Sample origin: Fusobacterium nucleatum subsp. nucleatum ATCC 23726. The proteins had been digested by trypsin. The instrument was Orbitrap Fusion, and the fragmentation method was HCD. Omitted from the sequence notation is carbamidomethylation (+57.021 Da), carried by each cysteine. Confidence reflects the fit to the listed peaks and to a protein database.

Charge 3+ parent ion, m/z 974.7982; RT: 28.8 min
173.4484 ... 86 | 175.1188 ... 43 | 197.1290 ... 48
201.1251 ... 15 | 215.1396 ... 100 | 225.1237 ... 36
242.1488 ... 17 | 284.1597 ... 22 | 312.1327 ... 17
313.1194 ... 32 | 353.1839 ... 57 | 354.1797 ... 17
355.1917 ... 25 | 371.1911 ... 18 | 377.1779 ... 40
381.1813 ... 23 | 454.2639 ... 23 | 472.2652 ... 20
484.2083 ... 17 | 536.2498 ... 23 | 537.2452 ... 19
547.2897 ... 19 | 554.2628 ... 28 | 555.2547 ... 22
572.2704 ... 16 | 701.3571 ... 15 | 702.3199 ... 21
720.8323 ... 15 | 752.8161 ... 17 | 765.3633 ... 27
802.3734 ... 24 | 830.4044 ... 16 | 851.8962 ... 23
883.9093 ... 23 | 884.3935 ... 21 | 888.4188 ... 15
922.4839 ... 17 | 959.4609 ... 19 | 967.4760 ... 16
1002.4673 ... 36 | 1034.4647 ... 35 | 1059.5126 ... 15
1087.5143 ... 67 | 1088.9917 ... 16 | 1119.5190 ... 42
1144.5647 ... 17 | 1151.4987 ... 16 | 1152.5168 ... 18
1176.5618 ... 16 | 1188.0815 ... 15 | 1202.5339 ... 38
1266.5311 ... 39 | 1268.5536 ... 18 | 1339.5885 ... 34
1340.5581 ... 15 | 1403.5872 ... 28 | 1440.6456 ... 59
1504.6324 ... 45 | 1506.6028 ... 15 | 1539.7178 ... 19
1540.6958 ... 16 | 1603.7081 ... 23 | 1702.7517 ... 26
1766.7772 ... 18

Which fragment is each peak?
175.12 -> y1; 377.18 -> y3; 547.29 -> y5; 765.36 -> y7; 1151.50 -> y10; 1266.53 -> y11; 1403.59 -> y12; 1504.63 -> y13; 752.82 -> y13²⁺; 1603.71 -> y14; 1766.78 -> y15; 1034.46 -> y18²⁺; 1119.52 -> y20²⁺; 371.19 -> b3; 572.27 -> b5; 701.36 -> y7-CH4SO; 830.40 -> y8-CH4SO; 1202.53 -> y11-CH4SO; 1339.59 -> y12-CH4SO; 1002.47 -> y18-CH4SO²⁺; 1087.51 -> y20-CH4SO²⁺; 225.12 -> b2-H2O; 353.18 -> b3-H2O; 554.26 -> b5-H2O; 215.14 -> a2

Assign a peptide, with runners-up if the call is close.
1) EIQNSIGITTVYVTHDQEEAM[Oxidation]AVSDR, 0.99

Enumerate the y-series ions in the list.
y1, y3, y5, y7, y10, y11, y12, y13, y14, y15, y18 and y20.

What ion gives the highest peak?
For m/z 215.1396, the assignment is a2: the first 2 residues (EI), charge 1+, minus CO.

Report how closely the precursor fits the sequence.
Using the theoretical m/z of 974.7977, one obtains an error of +0.5 ppm.

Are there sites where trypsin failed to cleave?
There are none.